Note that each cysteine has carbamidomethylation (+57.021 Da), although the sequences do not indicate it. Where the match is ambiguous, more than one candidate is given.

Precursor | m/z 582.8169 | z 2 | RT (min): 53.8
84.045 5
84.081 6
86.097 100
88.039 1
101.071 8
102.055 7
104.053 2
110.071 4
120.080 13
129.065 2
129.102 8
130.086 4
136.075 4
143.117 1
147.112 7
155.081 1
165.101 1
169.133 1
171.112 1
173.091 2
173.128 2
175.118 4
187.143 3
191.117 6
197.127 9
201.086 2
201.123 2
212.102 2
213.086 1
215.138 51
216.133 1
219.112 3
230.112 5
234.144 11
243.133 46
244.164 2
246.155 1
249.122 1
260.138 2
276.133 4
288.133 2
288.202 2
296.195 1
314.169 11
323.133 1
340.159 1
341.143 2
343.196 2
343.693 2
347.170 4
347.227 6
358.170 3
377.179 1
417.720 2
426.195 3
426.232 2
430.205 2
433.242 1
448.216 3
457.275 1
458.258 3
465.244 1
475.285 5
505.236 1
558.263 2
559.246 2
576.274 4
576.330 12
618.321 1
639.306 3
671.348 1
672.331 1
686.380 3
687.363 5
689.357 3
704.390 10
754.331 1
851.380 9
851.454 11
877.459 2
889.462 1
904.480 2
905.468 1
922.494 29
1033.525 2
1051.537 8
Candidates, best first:
1. IEAFQTQISK [0.99]
Mods: none
Chemical formula: C52H85N13O17
Calculated monoisotopic mass: 1163.6186 Da
Error: +0.5 ppm
Bond coverage: 9 of 9
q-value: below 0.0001
Protein match: Proteasome activator complex subunit 1 (PSME1, A0A671VJV3)
Species: Sparus aurata
Residues whose order the peaks leave open: none
Assigned peaks:
y_1: 147.11
y_2: 234.14
y_3: 347.23
y_4: 475.29
y_5: 576.33
y_6: 704.39
y_7: 851.45
y_7(2+): 426.23
y_8: 922.49
y_9: 1051.54
b_2: 243.13
b_3: 314.17
y_1-H2O: 129.10
y_1-NH3: 130.09
y_2-H2O: 216.13
y_4-H2O: 457.28
y_4-NH3: 458.26
y_6-H2O: 686.38
y_6-NH3: 687.36
y_6-H2O(2+): 343.69
y_7-NH3(2+): 417.72
y_8-H2O: 904.48
y_8-NH3: 905.47
y_9-H2O: 1033.53
b_6-H2O: 672.33
a_2: 215.14
EA-CO internal: 173.09
IS-CO internal: 173.13
AF-CO internal: 191.12
EA internal: 201.09
IS internal: 201.12
QT-H2O internal: 212.10
AF internal: 219.11
QT internal: 230.11
FQ internal: 276.13
QTQ-H2O internal: 340.16
TQI internal: 343.20
AFQ internal: 347.17
QTQ internal: 358.17
FQT internal: 377.18
AFQT internal: 448.22
FQTQ internal: 505.24
Imm-E-H2O: 84.05
Imm-K-NH3: 84.08
Imm-L/I: 86.10
Imm-Q: 101.07
Imm-E: 102.06
Imm-F: 120.08

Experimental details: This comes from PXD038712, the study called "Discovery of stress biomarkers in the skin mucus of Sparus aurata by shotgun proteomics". The sample was sourced from Sparus aurata. Sample details: material: skin mucus; treatment: hypoxia. Digest: trypsin. Tandem mass spectra were obtained on Q Exactive.